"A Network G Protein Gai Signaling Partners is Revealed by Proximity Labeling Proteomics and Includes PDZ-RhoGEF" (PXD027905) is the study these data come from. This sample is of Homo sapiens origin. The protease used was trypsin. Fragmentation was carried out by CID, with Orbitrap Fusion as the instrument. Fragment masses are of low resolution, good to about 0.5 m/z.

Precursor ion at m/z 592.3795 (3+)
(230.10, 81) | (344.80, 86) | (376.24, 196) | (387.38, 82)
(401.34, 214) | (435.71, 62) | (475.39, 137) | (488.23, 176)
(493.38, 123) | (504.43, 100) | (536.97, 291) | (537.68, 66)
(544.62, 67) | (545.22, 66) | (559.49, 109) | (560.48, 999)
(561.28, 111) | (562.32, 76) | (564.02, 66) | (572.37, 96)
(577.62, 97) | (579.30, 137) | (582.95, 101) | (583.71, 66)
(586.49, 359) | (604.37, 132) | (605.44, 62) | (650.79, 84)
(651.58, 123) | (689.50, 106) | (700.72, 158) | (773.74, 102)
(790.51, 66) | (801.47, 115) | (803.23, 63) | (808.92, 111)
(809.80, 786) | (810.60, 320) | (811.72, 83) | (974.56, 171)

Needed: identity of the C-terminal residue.
K = lysine.

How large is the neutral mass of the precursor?
1774.117 Da; that is (m/z − 1.00728) times 3.

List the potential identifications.
(+229.16)-TK(+229.16)LPSSVEVK(+229.16)
Posterior probability: 99%

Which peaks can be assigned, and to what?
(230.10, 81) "unknown" | (344.80, 86) "b2++" | (376.24, 196) "y1+" | (387.38, 82) "unknown"
(401.34, 214) "b3++" | (435.71, 62) "unknown" | (475.39, 137) "y2+" | (488.23, 176) "y7++"
(493.38, 123) "b5++" | (504.43, 100) "unknown" | (536.97, 291) "b6++" | (537.68, 66) "unknown"
(544.62, 67) "y8++" | (545.22, 66) "unknown" | (559.49, 109) "unknown" | (560.48, 999) "unknown"
(561.28, 111) "unknown" | (562.32, 76) "unknown" | (564.02, 66) "unknown" | (572.37, 96) "unknown"
(577.62, 97) "unknown" | (579.30, 137) "unknown" | (582.95, 101) "unknown" | (583.71, 66) "unknown"
(586.49, 359) "unknown" | (604.37, 132) "y3+" | (605.44, 62) "y3+ isotope" | (650.79, 84) "b8++"
(651.58, 123) "unknown" | (689.50, 106) "unknown" | (700.72, 158) "b9++" | (773.74, 102) "unknown"
(790.51, 66) "y5+" | (801.47, 115) "b3+" | (803.23, 63) "unknown" | (808.92, 111) "unknown"
(809.80, 786) "unknown" | (810.60, 320) "unknown" | (811.72, 83) "unknown" | (974.56, 171) "y7+"

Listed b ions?
b2, b3, b5, b6, b8 and b9.